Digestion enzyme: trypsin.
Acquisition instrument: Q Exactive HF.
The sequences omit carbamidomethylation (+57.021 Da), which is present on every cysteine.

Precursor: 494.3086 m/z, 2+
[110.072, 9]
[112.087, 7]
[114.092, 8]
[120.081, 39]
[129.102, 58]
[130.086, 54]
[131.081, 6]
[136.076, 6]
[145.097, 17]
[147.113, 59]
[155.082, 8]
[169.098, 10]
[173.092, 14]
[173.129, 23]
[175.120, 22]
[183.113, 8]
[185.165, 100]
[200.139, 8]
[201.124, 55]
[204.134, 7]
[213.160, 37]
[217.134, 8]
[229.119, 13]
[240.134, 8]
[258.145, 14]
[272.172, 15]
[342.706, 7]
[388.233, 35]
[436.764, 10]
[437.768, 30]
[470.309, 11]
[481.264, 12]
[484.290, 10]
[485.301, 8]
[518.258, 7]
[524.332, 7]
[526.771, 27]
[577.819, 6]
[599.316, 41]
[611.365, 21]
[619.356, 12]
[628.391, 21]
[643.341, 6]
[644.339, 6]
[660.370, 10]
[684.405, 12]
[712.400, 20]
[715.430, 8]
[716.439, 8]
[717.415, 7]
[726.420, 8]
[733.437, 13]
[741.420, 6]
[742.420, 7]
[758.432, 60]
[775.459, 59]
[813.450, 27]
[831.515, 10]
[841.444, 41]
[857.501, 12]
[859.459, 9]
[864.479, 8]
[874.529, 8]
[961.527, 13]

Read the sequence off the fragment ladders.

The neutral mass of the precursor (m/z 494.3086, 2+) is 986.603 Da.

The y ladder begins at 19.018 (water plus a proton) and is read from the C-terminus:
y1 175.120: +156.102 = R
y2 272.172: +97.052 = P
y? 628.391: +356.219 = a gap (residues unknown)
y? 775.459: +147.068 = F
y? 874.529: +99.070 = V
Gap from the last y ion to MH+: 113.08 = L/I

These singly charged ions give only part of the sequence: LVF[356.219]PR. Any L could be I.

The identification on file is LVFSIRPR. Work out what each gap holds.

Gap 356.219 -> SIR (356.217)
The peptide's calculated mass is 986.603 Da.

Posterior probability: 0.99
Peaks accounted for: 112.087 R-NH3 immonium; 120.081 F immonium; 175.120 y1; 185.165 a2; 213.160 b2; 272.172 y2; 388.233 y6^2; 437.768 y7^2; 485.301 p-H2O^2; 524.332 y4-NH3; 611.365 y5-NH3; 628.391 y5; 758.432 y6-NH3; 775.459 y6; 857.501 y7-NH3; 874.529 y7